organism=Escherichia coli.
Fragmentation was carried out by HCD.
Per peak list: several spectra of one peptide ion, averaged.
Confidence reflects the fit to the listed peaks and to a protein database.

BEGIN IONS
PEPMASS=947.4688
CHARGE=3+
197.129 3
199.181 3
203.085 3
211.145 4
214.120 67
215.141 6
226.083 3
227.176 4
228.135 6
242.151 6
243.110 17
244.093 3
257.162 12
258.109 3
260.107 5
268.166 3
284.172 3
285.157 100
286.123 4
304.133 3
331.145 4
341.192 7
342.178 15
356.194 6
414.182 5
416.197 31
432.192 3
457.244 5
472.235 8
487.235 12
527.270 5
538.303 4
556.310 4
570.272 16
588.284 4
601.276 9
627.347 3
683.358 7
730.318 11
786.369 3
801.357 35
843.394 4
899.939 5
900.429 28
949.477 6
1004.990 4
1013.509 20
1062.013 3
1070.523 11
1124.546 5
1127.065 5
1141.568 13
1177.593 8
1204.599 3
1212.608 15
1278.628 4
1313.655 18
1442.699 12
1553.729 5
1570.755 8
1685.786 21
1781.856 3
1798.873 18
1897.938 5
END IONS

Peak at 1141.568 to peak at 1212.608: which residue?
Delta = 71.040; match: alanine (A) (residue mass 71.037).

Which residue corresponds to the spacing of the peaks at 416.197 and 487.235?
The difference is 71.038, which corresponds to alanine (A), residue mass 71.037.

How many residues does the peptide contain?
The peptide is 26 residues long.

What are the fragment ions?
284.172 -> y2 +HK; 341.192 -> y3 +G; 472.235 -> y4 +M; 601.276 -> y5 +E; 730.318 -> y6 +E; 801.357 -> y7 +A; 900.429 -> y8 +V; 1013.509 -> y9 +L; 1141.568 -> y10 +Q; 1212.608 -> y11 +A; 1313.655 -> y12 +T; 1442.699 -> y13 +E; 1570.755 -> y14 +Q; 1685.786 -> y15 +D; 843.394 -> y15++; 1798.873 -> y16 +I; 899.939 -> y16++; 1897.938 -> y17 +V; 949.477 -> y17++; 1070.523 -> y19++ +NQ; 1127.065 -> y20++ +I; 1177.593 -> y21++ +T; 1278.628 -> y23++ +MA; 214.120 -> b2 +(+43.01)-LG; 285.157 -> b3 +A; 416.197 -> b4 +M; 487.235 -> b5 +A; 588.284 -> b6 +T; 1124.546 -> y10-NH3; 1553.729 -> y14-NH3; 1781.856 -> y16-NH3; 1004.990 -> y18-NH3++; 1062.013 -> y19-NH3++; 1204.599 -> y22-NH3++; 570.272 -> b6-H2O; 683.358 -> b7-H2O; 257.162 -> a3; 197.129 -> internal TI-H2O; 203.085 -> internal AM; 215.141 -> internal TI; 228.135 -> internal IN; 242.151 -> internal QL; 243.110 -> internal NQ; 244.093 -> internal DQ; 258.109 -> internal QE; 260.107 -> internal GAM; 286.123 -> internal MAT-H2O; 304.133 -> internal MAT; 331.145 -> internal GAMA; 342.178 -> internal NQV; 356.194 -> internal INQ; 457.244 -> internal TINQ

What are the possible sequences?
(+43.01)-LGAMATINQVIDQETAQLVAEEMGHK
Match confidence: 0.99

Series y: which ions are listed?
y2, y3, y4, y5, y6, y7, y8, y9, y10, y11, y12, y13, y14, y15, y16, y17, y19, y20, y21 and y23.

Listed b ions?
b2, b3, b4, b5 and b6.